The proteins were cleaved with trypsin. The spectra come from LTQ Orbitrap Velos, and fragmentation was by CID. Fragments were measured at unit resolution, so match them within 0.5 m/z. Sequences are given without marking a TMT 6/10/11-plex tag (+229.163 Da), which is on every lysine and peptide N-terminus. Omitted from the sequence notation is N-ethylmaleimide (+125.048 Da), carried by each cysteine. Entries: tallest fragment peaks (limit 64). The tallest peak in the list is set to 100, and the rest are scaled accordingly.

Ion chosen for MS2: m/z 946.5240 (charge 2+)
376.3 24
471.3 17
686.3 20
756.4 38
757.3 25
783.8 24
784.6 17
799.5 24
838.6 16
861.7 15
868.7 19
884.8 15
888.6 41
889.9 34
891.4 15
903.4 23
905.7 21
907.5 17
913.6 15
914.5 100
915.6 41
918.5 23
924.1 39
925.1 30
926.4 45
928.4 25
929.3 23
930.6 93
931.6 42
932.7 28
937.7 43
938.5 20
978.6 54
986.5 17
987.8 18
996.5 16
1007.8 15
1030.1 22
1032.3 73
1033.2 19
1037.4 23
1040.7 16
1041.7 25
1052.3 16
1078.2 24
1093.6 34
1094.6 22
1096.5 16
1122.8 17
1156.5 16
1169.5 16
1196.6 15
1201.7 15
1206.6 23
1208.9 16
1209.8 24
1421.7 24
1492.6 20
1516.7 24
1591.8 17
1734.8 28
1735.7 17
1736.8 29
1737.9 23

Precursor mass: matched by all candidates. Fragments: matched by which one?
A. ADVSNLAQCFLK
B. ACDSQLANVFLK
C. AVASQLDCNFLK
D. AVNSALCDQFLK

Option C. b and y ions matched: 3 for A, 4 for B, 12 for C and 4 for D.

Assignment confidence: 0.99
Fragment ions: y1 +K at 376.3, y5 at 978.6, y6 +D at 1093.6, y7 +L at 1206.6, y9 +SQ at 1421.7, y10 +A at 1492.6, y11 +V at 1591.8, b3 +AVA at 471.3, b5 +SQ at 686.3, b6 +L at 799.5, b7 +D at 914.5, b11 at 1516.7, parent-H2O^2 at 937.7, b7 iso1 at 915.6, y6 iso1 at 1094.6